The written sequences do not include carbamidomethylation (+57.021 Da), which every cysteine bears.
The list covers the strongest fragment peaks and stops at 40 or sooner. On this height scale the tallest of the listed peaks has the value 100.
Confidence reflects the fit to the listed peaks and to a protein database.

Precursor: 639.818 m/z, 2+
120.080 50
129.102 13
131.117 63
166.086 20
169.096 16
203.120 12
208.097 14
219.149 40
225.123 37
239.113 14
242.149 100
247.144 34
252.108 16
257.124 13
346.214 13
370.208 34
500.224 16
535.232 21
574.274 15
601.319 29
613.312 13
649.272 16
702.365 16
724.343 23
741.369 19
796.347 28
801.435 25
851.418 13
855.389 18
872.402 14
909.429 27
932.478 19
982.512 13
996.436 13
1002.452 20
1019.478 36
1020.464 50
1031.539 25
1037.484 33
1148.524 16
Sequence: LQQLFNHTMF (99%)
Mods: none
Formula: C59H87N15O15S
Backbone bonds with an ion: 7 of 9
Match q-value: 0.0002
Precursor neutral mass: 1277.621 Da
Peptide ends: one end was not made by the enzyme
Order not shown by the fragments: L1-Q2, H7-T8
Identified fragments:
  242.149 b2
  1020.464 y8-NH3
  120.080 immonium F
  225.123 b2-NH3
  1019.478 y8-H2O
  370.208 b3
  1037.484 y8
  796.347 y6
  909.429 y7
  535.232 y4
  166.086 y1
  649.272 y5
  1148.524 y9-NH3
  252.108 int(NH)
  500.224 int(FNHT)
  574.274 y9-H2O²⁺
  239.113 int(HT)
  257.124 int(QQ)
  982.512 b8

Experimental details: Species: Homo sapiens. Recorded for this sample: material: retinal pigment epithelium, organelle-enriched fraction; clinical group: early AMD (Minnesota Grading System stage 2). Peptides were generated by digestion with trypsin. Instrument = Orbitrap Fusion Lumos.